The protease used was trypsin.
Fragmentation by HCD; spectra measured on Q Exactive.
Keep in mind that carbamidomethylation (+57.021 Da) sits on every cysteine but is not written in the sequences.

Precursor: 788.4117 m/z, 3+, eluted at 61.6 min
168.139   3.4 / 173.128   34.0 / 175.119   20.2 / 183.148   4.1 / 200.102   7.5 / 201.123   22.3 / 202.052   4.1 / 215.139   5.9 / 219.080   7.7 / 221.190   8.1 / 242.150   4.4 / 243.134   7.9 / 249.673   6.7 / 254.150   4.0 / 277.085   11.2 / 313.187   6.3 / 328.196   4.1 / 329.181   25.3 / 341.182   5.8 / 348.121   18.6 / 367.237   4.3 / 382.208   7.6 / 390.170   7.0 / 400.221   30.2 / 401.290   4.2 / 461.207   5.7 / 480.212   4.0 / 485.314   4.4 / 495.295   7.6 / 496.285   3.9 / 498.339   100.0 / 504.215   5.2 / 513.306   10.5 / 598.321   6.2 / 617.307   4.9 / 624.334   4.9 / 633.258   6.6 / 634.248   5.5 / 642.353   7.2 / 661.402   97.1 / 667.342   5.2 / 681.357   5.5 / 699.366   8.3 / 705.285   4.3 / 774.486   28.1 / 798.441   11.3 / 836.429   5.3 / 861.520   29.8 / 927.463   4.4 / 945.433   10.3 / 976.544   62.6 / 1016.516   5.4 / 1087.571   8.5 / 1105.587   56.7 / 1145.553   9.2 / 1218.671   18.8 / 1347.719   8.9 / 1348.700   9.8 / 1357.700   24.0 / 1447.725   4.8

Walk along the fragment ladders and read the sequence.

Precursor (3+) at m/z 788.4117: neutral mass 2362.213 Da.

Starting from water plus a proton (19.018), the y series reads from the C-terminus:
y1 175.119: +156.101 = R
y3 401.290: +226.171 = possibly L/I + L/I
y4 498.339: +97.049 = P
y5 661.402: +163.063 = Y
y6 774.486: +113.084 = L/I
y7 861.520: +87.034 = S
y8 976.544: +115.024 = D
y9 1105.587: +129.043 = E
y10 1218.671: +113.084 = L/I
y11 1347.719: +129.048 = E
What is left from the last y ion to MH+: 1015.50 = an open gap

Series: b; read from: N-terminus; start: a proton (1.007):
b2 201.123: +200.116 = possibly L/I + S, or T + V
b3 329.181: +128.058 = Q
b4 400.221: +71.040 = A
b5 513.306: +113.085 = L/I
b6 642.353: +129.047 = E
b7 699.366: +57.013 = G
b8 798.441: +99.075 = V
b10 1016.516: +218.075 = possibly A + M(+15.99), or M + S
b11 1145.553: +129.037 = E

That gives {200.116}QALEGV{218.075}ELEDSLYP{226.171}R; these steps do not settle the rest. Any L could be I.

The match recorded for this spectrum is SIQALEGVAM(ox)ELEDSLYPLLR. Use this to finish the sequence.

200.116: SI, 200.116 by calculation
218.075: AM(ox), 218.073 by calculation
226.171: LL, 226.168 by calculation
Its calculated mass is 2362.209 Da, and the precursor gives 2362.213.

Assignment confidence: very high
Fragment ions: 173.128 -> a2; 175.119 -> y1; 200.102 -> internal QA; 201.123 -> b2; 215.139 -> internal LE-CO; 219.080 -> internal AM(ox); 242.150 -> internal IQ; 243.134 -> internal LE; 249.673 -> y4^2; 277.085 -> internal M(ox)E; 313.187 -> internal IQA; 329.181 -> b3; 348.121 -> internal AM(ox)E; 382.208 -> b4-H2O; 390.170 -> internal M(ox)EL; 400.221 -> b4; 401.290 -> y3; 461.207 -> internal AM(ox)EL; 495.295 -> b5-H2O; 498.339 -> y4; 513.306 -> b5; 624.334 -> b6-H2O; 642.353 -> b6; 661.402 -> y5; 681.357 -> b7-H2O; 699.366 -> b7; 774.486 -> y6; 798.441 -> b8; 861.520 -> y7; 976.544 -> y8; 1016.516 -> b10; 1087.571 -> y9-H2O; 1105.587 -> y9; 1145.553 -> b11; 1218.671 -> y10; 1347.719 -> y11